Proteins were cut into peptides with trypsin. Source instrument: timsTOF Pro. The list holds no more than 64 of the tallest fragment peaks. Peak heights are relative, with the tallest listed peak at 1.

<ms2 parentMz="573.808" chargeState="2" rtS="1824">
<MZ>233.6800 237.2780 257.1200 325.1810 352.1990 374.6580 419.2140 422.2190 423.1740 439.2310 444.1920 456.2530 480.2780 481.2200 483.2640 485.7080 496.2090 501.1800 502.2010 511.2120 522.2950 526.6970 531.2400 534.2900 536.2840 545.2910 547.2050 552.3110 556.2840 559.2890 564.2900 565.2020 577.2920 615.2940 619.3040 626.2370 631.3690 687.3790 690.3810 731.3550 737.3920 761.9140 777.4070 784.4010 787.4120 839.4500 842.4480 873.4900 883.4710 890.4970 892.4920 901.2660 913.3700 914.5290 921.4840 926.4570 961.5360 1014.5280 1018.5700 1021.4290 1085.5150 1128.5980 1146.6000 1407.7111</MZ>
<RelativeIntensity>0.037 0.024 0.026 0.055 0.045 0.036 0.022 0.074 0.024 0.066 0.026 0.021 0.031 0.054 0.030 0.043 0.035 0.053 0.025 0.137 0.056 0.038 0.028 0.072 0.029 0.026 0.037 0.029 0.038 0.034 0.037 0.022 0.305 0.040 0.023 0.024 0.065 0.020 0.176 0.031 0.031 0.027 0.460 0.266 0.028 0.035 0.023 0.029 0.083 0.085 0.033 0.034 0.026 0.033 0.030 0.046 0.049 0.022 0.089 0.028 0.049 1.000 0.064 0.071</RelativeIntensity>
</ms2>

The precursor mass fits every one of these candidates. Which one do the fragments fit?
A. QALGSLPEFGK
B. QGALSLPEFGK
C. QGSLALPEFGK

QGALSLPEFGK, labeled B. Matches (b and y ions) = 4 for A, 7 for B and 4 for C.

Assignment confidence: 0.99
Fragment ions: 777.41 y7, 577.29 y5, 690.38 y6, 1018.57 y10, 890.50 y8, 439.23 b5-H2O, 961.54 y9, 926.46 b9-NH3, 352.20 b4-H2O, 559.29 y5-H2O, 552.31 b6-H2O, 257.12 b3